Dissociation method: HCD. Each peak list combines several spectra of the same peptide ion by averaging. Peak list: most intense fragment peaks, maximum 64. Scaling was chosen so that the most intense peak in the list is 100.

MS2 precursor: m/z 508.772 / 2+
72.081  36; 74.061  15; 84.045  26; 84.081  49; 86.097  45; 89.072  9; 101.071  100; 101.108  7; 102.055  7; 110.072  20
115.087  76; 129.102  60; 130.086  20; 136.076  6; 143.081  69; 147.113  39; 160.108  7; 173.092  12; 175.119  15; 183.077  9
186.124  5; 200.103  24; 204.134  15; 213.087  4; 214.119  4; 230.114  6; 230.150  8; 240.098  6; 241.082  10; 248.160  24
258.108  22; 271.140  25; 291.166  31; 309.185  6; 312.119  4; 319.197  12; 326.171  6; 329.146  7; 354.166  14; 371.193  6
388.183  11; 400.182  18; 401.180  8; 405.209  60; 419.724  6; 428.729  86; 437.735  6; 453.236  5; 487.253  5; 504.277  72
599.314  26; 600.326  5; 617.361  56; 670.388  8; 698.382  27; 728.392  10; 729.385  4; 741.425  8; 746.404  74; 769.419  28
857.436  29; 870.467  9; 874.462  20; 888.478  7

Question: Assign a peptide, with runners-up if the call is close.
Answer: AAQEIVNSGK 0.99

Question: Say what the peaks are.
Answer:
mz,ion
147.113,y1
204.134,y2
291.166,y3
405.209,y4
504.277,y5
617.361,y6
309.185,y6²⁺
746.404,y7
874.462,y8
437.735,y8²⁺
143.081,b2
271.140,b3
400.182,b4
129.102,y1-H2O
130.086,y1-NH3
186.124,y2-H2O
388.183,y4-NH3
487.253,y5-NH3
728.392,y7-H2O
857.436,y8-NH3
428.729,y8-H2O²⁺
115.087,a2
200.103,internal AQ
214.119,internal VN
230.114,internal QE-CO
240.098,internal QE-H2O
258.108,internal QE
329.146,internal AQE
371.193,internal QEI
72.081,immonium V
84.045,immonium E-H2O
84.081,immonium K-NH3
86.097,immonium L/I
101.071,immonium Q
101.108,immonium K
102.055,immonium E
401.180,b4 isotope
729.385,y7-H2O isotope

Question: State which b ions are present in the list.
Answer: b2, b3 and b4.